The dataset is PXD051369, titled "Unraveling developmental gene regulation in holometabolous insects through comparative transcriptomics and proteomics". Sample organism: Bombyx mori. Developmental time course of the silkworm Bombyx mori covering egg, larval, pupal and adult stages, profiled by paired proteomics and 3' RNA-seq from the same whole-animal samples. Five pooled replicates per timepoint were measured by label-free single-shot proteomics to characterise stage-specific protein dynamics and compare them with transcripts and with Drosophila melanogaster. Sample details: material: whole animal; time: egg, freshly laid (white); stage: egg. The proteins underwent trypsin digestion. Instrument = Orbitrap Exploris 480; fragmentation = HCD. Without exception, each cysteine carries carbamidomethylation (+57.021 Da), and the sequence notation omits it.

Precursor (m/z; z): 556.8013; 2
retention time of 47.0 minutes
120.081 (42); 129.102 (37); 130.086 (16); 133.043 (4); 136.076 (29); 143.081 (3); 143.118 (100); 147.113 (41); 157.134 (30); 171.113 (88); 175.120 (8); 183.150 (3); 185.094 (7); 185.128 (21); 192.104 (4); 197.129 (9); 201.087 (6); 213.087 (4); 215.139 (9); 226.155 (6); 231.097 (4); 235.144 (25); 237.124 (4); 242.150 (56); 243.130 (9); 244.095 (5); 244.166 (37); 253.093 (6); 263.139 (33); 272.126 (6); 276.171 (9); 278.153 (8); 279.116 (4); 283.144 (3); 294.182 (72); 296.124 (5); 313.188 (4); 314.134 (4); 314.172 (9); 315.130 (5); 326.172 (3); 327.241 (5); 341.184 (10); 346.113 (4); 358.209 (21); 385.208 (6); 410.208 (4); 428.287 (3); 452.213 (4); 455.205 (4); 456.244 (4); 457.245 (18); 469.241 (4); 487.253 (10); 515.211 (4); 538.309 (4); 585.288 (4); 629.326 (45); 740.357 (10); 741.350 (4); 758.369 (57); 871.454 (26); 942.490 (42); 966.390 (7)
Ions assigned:
m/z 129.102: y1-H2O
m/z 130.086: y1-NH3
m/z 143.081: internal-AA
m/z 143.118: a2
m/z 147.113: y1
m/z 157.134: internal-AL-CO
m/z 171.113: b2
m/z 185.128: internal-AL
m/z 201.087: internal-EA
m/z 226.155: y2-H2O
m/z 242.150: b3
m/z 244.095: internal-EN
m/z 244.166: y2
m/z 272.126: internal-EAA
m/z 314.172: internal-ALE
m/z 315.130: internal-AEN
m/z 341.184: y3-NH3
m/z 358.209: y3
m/z 385.208: internal-ALEA
m/z 469.241: y4-H2O
m/z 487.253: y4
m/z 629.326: y6
m/z 740.357: y7-H2O
m/z 758.369: y7
m/z 871.454: y8
m/z 942.490: y9
Top hit: AVALEAAENPK
Match confidence: 0.99
Alternatives: none found
Modified residues: none
Calculated monoisotopic mass: 1111.5873 Da
Explained intensity: 65%
Bonds covered: 8 of 10
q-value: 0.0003
Residues whose order the peaks leave open: A1-V2